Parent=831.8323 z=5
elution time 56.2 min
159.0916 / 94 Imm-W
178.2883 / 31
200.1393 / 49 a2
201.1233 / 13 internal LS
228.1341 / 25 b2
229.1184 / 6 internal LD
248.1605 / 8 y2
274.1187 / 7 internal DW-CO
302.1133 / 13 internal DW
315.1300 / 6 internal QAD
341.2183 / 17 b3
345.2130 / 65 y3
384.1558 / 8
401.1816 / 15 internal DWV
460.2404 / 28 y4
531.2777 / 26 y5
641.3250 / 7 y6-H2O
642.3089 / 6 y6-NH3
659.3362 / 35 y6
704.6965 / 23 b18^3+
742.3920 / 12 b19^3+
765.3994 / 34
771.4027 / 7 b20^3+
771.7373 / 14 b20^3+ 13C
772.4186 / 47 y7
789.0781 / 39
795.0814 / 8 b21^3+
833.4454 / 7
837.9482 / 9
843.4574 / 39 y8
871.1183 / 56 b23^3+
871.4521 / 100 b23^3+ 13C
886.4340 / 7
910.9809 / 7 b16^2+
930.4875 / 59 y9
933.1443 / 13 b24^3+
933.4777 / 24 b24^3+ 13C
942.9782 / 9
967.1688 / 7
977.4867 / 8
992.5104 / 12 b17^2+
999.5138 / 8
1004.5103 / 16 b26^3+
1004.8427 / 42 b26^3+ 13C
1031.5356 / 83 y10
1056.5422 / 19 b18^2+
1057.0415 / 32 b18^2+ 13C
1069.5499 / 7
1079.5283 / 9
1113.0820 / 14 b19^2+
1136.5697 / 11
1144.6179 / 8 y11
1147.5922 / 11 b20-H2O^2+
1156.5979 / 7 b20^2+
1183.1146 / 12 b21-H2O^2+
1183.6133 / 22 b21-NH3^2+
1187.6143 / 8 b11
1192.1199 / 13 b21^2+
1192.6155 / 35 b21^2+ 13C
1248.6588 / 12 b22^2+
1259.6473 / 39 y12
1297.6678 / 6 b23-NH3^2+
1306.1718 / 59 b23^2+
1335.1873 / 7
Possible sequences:
#1 NIILAAHTTHDHIVHFYQLSALDWVDITSALQADPTK: confident, 99%
Modified residues: none
Molecular formula: C189H288N50O56
Precursor mass error: +0.6 ppm
Matched intensity: 86%
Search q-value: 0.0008
Source protein: Hydrogenase-2 large chain (hybC, P0ACE1)
Protein positions: 93-129
Observed mass: 4154.125 Da
Residues whose order the peaks leave open: N1-I2, L4-D11, H12-F16, T36-K37

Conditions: Organism(s): Escherichia coli. The digesting enzyme was trypsin. Instrument of acquisition: Orbitrap Fusion Lumos.